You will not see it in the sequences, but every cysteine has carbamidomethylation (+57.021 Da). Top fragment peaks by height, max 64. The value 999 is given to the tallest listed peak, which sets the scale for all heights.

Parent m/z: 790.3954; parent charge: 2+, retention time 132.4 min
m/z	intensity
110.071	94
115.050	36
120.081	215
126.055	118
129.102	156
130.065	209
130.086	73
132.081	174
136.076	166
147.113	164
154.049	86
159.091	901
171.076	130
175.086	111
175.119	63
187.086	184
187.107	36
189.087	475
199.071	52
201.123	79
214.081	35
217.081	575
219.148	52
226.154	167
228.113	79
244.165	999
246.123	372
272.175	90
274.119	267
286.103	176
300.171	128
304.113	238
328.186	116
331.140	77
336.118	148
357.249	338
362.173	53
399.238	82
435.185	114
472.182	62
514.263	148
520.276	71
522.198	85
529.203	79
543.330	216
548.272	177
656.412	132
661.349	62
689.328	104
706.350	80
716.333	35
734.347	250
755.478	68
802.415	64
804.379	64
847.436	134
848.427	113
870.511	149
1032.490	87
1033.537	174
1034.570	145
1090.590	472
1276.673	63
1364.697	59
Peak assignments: y1-H2O+ 129.102; y1-NH3+ 130.086; immonium Y 136.076; y1+ 147.113; immonium W 159.091; a2+ 189.087; b2-H2O+ 199.071; b2+ 217.081; y2-H2O+ 226.154; y2+ 244.165; SW-CO internal 246.123; LW-CO internal 272.175; SW internal 274.119; b3-H2O+ 286.103; LW internal 300.171; b3+ 304.113; DVL internal 328.186; SWG internal 331.140; GYD internal 336.118; y3+ 357.249; VLW internal 399.238; GYDV internal 435.185; b4-H2O+ 472.182; DVLW internal 514.263; WGYD internal 522.198; b5-H2O+ 529.203; y4+ 543.330; y5+ 656.412; y6+ 755.478; y7+ 870.511; y9+ 1090.590; y10+ 1276.673
Leading candidate: SESWGYDVLWLPK
Match probability: 0.99
Close rivals: nothing close
Modified residues: none | Molecular formula: C76H106N16O21 | Explained intensity: 69% | Cleavages seen: 10 of 12 | Organism: Mytilus edulis | Stretches of unproven order: S1-E2, G5-Y6

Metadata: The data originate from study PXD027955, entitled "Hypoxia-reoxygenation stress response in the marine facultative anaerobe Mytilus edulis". Species of origin: Mytilus edulis. The sample: material: digestive gland mitochondria; extract: phosphoprotein enrichment; treatment: normoxic control. Digestion protease: trypsin. The data come from Q Exactive.